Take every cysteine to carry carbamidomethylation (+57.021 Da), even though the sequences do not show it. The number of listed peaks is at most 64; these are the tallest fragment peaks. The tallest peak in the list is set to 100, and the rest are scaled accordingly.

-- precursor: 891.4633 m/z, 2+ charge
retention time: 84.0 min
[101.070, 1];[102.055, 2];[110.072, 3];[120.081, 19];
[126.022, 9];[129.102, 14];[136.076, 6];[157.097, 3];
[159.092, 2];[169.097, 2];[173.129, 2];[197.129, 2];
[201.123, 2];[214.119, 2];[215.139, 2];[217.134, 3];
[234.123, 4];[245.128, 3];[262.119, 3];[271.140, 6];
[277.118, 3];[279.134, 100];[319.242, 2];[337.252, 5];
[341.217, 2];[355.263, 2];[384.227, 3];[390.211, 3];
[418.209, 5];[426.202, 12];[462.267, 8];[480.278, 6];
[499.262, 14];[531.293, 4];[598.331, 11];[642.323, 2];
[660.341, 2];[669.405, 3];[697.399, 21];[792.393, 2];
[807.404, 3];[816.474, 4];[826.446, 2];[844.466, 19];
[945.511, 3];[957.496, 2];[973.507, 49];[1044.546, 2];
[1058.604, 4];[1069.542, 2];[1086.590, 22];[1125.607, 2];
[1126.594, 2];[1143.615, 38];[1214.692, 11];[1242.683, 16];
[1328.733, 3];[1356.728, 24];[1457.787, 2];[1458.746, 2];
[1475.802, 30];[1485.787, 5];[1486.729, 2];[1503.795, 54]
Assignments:
279.134 → y(2)
426.202 → y(3)
499.262 → b(4)
598.331 → b(5)
697.399 → b(6)
844.466 → b(7)
973.507 → b(8)
1086.590 → b(9)
1143.615 → b(10)
1242.683 → b(11)
1356.728 → b(12)
1503.795 → b(13)
792.393 → y(7)-17
1125.607 → b(10)-18
1126.594 → b(10)-17
1485.787 → b(13)-18
669.405 → a(6)
816.474 → a(7)
945.511 → a(8)
1058.604 → a(9)
1214.692 → a(11)
1328.733 → a(12)
1475.802 → a(13)
129.102 → int. GV-28
157.097 → int. GV
214.119 → int. VN
217.134 → int. FP-28
234.123 → int. NF-28
245.128 → int. FP
262.119 → int. NF
271.140 → int. GVN
277.118 → int. FE
384.227 → int. LGVN
418.209 → int. GVNF
102.055 → imm. E
120.081 → imm. F
136.076 → imm. Y
Ranked matches:
1. RNIDVVFELGVNFPY, 99%
Molecular formula: C84H124N20O23
Theoretical neutral mass: 1780.9148 Da
Precursor error: -1.6 ppm
Share of listed intensity explained: 87%
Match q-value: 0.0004
From protein: Fatty acid-binding protein, intestinal (Fabp2, P55050)
Protein positions: 57-71

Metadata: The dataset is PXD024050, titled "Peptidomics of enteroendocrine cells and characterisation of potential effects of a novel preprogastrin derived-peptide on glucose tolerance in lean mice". Species: Mus musculus. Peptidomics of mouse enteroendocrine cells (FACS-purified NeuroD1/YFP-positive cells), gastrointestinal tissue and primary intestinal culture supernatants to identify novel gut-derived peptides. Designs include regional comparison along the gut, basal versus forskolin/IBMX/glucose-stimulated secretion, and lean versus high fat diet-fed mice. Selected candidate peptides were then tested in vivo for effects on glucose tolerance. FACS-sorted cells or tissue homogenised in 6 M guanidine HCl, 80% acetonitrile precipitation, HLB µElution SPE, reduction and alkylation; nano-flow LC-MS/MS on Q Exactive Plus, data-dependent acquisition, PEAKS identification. Keep in mind that nobody digested this sample with a protease before measuring it.